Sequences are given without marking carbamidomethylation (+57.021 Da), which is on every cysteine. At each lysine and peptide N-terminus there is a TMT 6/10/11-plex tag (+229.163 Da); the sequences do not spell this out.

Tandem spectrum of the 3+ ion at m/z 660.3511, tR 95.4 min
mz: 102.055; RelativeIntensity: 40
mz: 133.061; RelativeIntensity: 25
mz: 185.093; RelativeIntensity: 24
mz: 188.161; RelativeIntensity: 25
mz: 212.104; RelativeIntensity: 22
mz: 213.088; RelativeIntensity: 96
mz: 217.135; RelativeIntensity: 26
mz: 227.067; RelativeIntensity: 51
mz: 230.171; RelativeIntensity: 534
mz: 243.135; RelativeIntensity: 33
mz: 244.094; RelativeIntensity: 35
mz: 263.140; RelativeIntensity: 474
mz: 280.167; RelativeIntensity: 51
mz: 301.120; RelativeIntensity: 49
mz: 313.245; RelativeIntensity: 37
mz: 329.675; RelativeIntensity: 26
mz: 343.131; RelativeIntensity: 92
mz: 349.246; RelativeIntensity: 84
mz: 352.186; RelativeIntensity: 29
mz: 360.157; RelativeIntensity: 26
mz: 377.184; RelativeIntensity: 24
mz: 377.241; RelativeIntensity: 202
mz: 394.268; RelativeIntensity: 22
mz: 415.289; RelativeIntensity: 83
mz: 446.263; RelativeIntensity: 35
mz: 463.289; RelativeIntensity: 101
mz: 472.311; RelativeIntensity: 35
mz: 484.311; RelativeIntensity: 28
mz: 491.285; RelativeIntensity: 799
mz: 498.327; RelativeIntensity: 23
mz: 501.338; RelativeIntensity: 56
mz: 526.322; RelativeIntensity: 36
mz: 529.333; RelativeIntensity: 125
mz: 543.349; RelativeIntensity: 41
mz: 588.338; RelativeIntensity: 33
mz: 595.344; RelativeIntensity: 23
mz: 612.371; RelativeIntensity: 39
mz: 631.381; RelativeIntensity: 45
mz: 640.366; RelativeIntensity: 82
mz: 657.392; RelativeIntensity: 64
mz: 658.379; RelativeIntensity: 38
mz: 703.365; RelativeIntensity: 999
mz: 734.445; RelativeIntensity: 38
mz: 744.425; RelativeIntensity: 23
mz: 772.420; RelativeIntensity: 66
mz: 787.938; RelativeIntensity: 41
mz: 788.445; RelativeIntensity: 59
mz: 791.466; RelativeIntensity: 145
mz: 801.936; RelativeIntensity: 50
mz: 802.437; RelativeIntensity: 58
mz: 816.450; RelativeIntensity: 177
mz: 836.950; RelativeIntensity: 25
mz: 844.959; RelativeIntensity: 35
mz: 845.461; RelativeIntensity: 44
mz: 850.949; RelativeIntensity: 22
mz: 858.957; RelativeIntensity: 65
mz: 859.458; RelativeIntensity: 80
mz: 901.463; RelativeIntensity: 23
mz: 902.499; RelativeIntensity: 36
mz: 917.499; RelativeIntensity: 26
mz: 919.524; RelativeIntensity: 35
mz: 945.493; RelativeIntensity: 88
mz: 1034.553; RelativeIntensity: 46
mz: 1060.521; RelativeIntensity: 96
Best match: FNPDLEDQGKNPF [high]
Modifications: only the fixed ones
Formula: C84[13C]8H137N19[15N]2O27
Error: +5.7 ppm
Share of listed intensity explained: 81%
Bond coverage: 11 of 12
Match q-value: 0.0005
Protein: Pyruvate:ferredoxin oxidoreductase (Dhaf_0054, B8FY18)
Precursor neutral mass: 1978.031 Da
Order not fixed by the main ion series: P12-F13
Ion assignments: 703.365 [b4]; 491.285 [b2]; 230.171 [intact tag]; 263.140 [y2]; 377.241 [b1]; 816.450 [b5]; 791.466 [y5]; 529.333 [int GKN]; 463.289 [a2]; 1060.521 [b7]; 213.088 [int PD]; 945.493 [b6]; 349.246 [a1]; 415.289 [int GK]; 859.458 [b11²⁺+i]; 858.957 [b11²⁺]; 657.392 [int QGKN]; 802.437 [b10²⁺+i]; 801.936 [b10²⁺]; 1034.553 [y7]; 543.349 [int QGK]; 102.055 [E immonium]; 658.379 [int DQGK]; 734.445 [y4]; 902.499 [y6-NH3]; 919.524 [y6]; 472.311 [int KN]; 244.094 [int DQ]; 588.338 [b3]; 243.135 [int LE]; 917.499 [a6]; 360.157 [y3-NH3]; 185.093 [int PD-CO]; 377.184 [y3]; 212.104 [int NP]

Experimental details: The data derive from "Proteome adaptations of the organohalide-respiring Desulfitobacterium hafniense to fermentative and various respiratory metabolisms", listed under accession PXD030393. Sample species: Desulfitobacterium hafniense DCB-2. The sample: strain: DCB-2; material: cells; extract: OFF-Gel peptide fraction; fraction: 01. Cleaved with trypsin. Spectra were acquired by HCD fragmentation; the instrument was Orbitrap Fusion Lumos.